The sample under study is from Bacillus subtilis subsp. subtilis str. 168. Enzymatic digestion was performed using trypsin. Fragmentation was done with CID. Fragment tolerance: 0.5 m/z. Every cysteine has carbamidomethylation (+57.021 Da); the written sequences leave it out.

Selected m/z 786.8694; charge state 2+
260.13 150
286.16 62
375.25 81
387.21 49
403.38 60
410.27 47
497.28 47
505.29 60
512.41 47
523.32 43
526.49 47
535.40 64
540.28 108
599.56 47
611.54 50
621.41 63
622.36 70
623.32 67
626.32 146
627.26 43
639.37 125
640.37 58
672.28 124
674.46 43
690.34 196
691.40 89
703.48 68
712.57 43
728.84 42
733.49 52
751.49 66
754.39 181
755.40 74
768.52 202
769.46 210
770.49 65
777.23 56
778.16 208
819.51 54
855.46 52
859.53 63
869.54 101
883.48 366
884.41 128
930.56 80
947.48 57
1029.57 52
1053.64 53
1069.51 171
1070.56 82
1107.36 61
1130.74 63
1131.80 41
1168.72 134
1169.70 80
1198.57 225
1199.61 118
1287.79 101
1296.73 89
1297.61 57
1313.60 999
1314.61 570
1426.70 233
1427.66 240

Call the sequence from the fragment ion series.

A precursor at m/z 786.8694 with charge 2+ means a neutral mass of 1571.724 Da.

The y-ion series, read from the C-terminus, with a start of 19.018 (water plus a proton):
y2 260.13: +241.11 = a mass that would fit K/Q + L/I
y3 375.25: +115.12 = D
y5 690.34: +315.09 = a mass that would fit E + W
y6 819.51: +129.17 = E
y7 947.48: +127.97 = K/Q
y(n) 1287.79: +340.31 = an unresolved gap
Interval from the last y ion to the full peptide (MH+): 284.94 = a mass that would fit E + R, or V + W

b ions in order from the N-terminus, measured from a proton (1.007):
b2 286.16: +285.15 = a mass that would fit E + R, or V + W
b4 497.28: +211.12 = a mass that would fit N + P
b5 626.32: +129.04 = E
b6 754.39: +128.07 = K/Q
b7 883.48: +129.09 = E
b8 1069.51: +186.03 = W
b9 1198.57: +129.06 = E
b10 1313.60: +115.03 = D
b11 1426.70: +113.10 = L/I
From: last b ion; to: whole peptide (MH+ - H2O); difference: 128.02 = K/Q

Sequence with mass gaps: <285.15><211.12>E(K/Q)EWEDL(K/Q). Read L as L or I.

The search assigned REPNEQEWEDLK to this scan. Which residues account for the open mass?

RE accounts for the 285.15 gap (calc. 285.144).
PN accounts for the 211.12 gap (calc. 211.096).
Total: 1571.722 Da calculated, 1571.724 Da from the precursor.

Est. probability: 99%
Assignments: 260.13 y2, 375.25 y3, 690.34 y5, 819.51 y6, 410.27 y6²⁺, 947.48 y7, 1287.79 y10, 286.16 b2, 497.28 b4, 626.32 b5, 754.39 b6, 883.48 b7, 1069.51 b8, 1198.57 b9, 1313.60 b10, 1426.70 b11, 930.56 y7-NH3, 855.46 a7, 778.16 prec-H2O²⁺, 627.26 b5 isotope, 691.40 y5 isotope, 755.40 b6 isotope, 884.41 b7 isotope, 1070.56 b8 isotope, 1199.61 b9 isotope, 1314.61 b10 isotope, 1427.66 b11 isotope